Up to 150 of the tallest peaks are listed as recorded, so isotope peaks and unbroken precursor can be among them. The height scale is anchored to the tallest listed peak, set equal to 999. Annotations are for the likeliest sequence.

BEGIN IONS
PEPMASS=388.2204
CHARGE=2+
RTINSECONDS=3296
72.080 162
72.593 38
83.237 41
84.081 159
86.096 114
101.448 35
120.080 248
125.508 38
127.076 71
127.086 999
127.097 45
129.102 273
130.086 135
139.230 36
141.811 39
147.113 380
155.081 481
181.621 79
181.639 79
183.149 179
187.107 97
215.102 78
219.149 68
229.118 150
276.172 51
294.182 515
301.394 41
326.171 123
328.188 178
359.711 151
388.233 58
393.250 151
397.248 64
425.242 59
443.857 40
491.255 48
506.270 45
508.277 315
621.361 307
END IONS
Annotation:
mz,ion
127.086,a2
294.182,y2
155.081,b2
147.113,y1
508.277,y4
621.361,y5
129.102,y1-H2O
120.080,immonium F
328.188,internal-IDV
72.080,immonium V
84.081,immonium K-NH3
359.711,y6^2+
393.250,y3
229.118,internal-ID
130.086,y1-NH3
326.171,internal-PID
86.096,immonium L/I
187.107,internal-DV-CO
215.102,internal-DV
425.242,internal-PIDV
276.172,y2-H2O
491.255,y4-NH3
Potential peptides:
* GPIDVFK - confident, 99%
Elemental formula: C37H58N8O10; Calculated mass: 774.4276 Da; Bonds covered: 6 of 6; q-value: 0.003

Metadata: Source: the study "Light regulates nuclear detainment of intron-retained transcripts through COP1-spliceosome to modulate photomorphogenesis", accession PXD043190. Organism(s): Arabidopsis thaliana. Recorded for this sample: genotype: DCS2 overexpression (YFP tag); treatment: immunoprecipitation bait DCS2 (YFP tag). Proteolysis was carried out with trypsin. Instrument: Orbitrap Fusion; fragmentation: HCD.